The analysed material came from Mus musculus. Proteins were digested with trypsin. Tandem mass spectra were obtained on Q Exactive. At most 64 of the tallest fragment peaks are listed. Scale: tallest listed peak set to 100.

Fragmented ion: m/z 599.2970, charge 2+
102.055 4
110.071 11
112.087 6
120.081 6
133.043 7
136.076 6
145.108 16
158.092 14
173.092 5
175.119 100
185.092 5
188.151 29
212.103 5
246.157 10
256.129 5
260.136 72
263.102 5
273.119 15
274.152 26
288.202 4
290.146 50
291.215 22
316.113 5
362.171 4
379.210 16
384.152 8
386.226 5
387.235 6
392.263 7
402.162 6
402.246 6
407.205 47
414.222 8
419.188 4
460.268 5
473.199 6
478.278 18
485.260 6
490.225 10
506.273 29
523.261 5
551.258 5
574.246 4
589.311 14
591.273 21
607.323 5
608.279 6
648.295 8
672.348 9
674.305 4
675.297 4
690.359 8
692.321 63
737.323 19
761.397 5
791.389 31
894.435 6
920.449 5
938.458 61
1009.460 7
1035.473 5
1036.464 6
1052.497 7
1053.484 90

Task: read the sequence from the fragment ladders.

Precursor m/z = 599.2970, charge = 2+, neutral mass = 1196.579 Da.

Here is the y series, read from the C-terminus and starting from water plus a proton (19.018):
y1 175.119: +156.101 = R
y2 290.146: +115.027 = D
y3 419.188: +129.042 = E
y4 490.225: +71.037 = A
y5 591.273: +101.048 = T
y6 692.321: +101.048 = T
y7 791.389: +99.068 = V
y8 938.458: +147.069 = F
What is left from the last y ion to MH+: 259.13 = D with the terminal +144.10

Start at 1.007 (a proton) and follow the b series from the N-terminus:
b1 260.136: +259.129 = D with the terminal +144.10
b2 407.205: +147.069 = F
b3 506.273: +99.068 = V
b4 607.323: +101.050 = T

The matching peptide is [iTRAQ4plex]-DFVTTAEDR; 1196.580 Da is its calculated mass.

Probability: 99%
Ions assigned:
| m/z | ion |
|---|---|
| 175.119 | y1+ |
| 290.146 | y2+ |
| 419.188 | y3+ |
| 490.225 | y4+ |
| 591.273 | y5+ |
| 692.321 | y6+ |
| 791.389 | y7+ |
| 938.458 | y8+ |
| 260.136 | b1+ |
| 407.205 | b2+ |
| 506.273 | b3+ |
| 607.323 | b4+ |
| 158.092 | y1-NH3+ |
| 273.119 | y2-NH3+ |
| 402.162 | y3-NH3+ |
| 473.199 | y4-NH3+ |
| 574.246 | y5-NH3+ |
| 674.305 | y6-H2O+ |
| 675.297 | y6-NH3+ |
| 920.449 | y8-H2O+ |
| 589.311 | b4-H2O+ |
| 690.359 | b5-H2O+ |
| 761.397 | b6-H2O+ |
| 379.210 | a2+ |
| 478.278 | a3+ |
| 173.092 | int(TA) |
| 316.113 | int(AED) |
| 102.055 | E immonium |
| 112.087 | R-NH3 immonium |
| 120.081 | F immonium |
| 145.108 | tag ion |